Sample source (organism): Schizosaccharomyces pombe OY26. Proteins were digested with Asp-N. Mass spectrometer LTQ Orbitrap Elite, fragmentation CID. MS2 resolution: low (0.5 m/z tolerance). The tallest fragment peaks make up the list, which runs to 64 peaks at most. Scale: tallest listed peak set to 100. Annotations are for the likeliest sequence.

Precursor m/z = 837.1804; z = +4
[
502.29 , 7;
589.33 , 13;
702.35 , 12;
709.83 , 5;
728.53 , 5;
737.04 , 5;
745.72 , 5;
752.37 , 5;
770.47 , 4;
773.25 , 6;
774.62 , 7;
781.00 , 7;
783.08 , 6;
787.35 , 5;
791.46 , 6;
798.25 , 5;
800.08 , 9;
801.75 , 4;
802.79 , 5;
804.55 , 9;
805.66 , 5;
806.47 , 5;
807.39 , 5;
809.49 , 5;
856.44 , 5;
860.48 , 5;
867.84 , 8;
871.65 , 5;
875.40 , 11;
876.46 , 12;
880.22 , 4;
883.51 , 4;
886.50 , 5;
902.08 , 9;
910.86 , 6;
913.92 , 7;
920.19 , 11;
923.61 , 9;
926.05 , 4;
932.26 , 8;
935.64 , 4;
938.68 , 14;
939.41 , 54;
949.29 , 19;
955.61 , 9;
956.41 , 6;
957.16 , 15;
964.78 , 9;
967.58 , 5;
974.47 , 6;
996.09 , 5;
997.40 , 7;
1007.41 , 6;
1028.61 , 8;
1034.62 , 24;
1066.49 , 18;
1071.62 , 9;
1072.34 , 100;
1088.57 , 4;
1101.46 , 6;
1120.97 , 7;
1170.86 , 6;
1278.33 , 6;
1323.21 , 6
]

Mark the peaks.
y(4) at 502.29, y(5) +S at 589.33, y(6) +I at 702.35, y(8) +SA at 860.48, y(9) +F at 1007.41, y(18) 2+ at 996.09, b(8) at 728.53, b(9) +F at 875.40, b(10) +V at 974.47, b(17) 2+ at 871.65, b(19) 2+ +DA at 964.78, b(31) 3+ at 1072.34, b(18)-H2O 2+ at 920.19, b(19)-H2O 2+ at 955.61, b(11)-NH3 or y(31)-H2O 3+ at 1071.62

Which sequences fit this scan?
DAAKALASFVNGPIEEQDAPSQVFSAISKQLN, probability 0.99

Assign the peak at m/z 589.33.
m/z 589.33 corresponds to y(5), i.e. the last 5 residues (SKQLN), charge 1+.

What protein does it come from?
Elongation factor 3 (tef3, O94489), residues 31 to 62.

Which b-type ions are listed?
b8, b9, b10, b17, b19 and b31.